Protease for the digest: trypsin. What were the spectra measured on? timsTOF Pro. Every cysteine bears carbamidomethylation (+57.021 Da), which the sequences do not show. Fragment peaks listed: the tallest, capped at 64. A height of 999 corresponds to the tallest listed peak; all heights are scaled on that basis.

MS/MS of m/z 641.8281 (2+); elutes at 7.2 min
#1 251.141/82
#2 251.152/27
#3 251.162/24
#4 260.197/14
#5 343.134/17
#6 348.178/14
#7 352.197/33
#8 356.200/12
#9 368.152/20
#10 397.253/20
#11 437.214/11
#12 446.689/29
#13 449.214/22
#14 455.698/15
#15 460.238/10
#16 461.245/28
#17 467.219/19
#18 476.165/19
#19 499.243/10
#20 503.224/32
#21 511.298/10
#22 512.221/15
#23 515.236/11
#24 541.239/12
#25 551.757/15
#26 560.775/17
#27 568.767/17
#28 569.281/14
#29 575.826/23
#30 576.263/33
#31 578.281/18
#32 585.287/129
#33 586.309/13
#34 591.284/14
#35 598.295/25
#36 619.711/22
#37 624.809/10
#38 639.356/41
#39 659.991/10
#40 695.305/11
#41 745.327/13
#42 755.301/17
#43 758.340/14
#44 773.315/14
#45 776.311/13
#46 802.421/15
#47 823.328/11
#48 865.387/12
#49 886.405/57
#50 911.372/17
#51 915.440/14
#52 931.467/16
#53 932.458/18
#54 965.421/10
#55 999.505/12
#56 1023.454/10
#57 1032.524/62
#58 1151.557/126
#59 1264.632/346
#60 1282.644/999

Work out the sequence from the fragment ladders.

With m/z 641.8281 and charge 2+, the precursor has a neutral mass of 1281.642 Da.

y-ion series, C-terminus onward, starting at 19.018 (water plus a proton):
y2 260.197: +241.179 = maybe K + L/I; order not shown
y3 397.253: +137.056 = H
y5 639.356: +242.103 = maybe N + Q; order not shown
y6 802.421: +163.065 = Y
y7 931.467: +129.046 = E
y8 1032.524: +101.057 = T
What remains between the final y ion and the whole peptide (MH+)? 250.12 = maybe H + L/I; order not shown

b ladder, read from the N-terminal end, beginning with a proton (1.007):
b2 251.152: +250.145 = maybe H + L/I; order not shown
b3 352.197: +101.045 = T
b? 758.340: +406.143 = a gap, left open
b? 886.405: +128.065 = Q
b? 1023.454: +137.049 = H
Last b ion to MH+ minus water: 241.18 = maybe K + L/I; order not shown

Across the two ladders, b 758.340 to the complement of y 639.356: 114.04 = N

Reading, N- to C-terminus: <gap 250.145>TEYNQH<gap 241.179> (unresolved stretches are given as masses).

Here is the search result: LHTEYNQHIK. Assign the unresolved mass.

The gap of 250.145 is LH, calculated 250.143.
The gap of 241.179 is IK, calculated 241.179.
The peptide's calculated mass is 1281.647 Da.

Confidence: 99%
Peak assignments: y2 = 260.197 | y3 = 397.253 | y5 = 639.356 | y6 = 802.421 | y7 = 931.467 | y8 = 1032.524 | y9 2+ = 585.287 | b2 = 251.152 | b3 = 352.197 | b6 = 758.340 | b7 = 886.405 | b8 = 1023.454 | b9 2+ = 568.767 | y9-H2O = 1151.557 | b8-H2O 2+ = 503.224 | p = 1282.644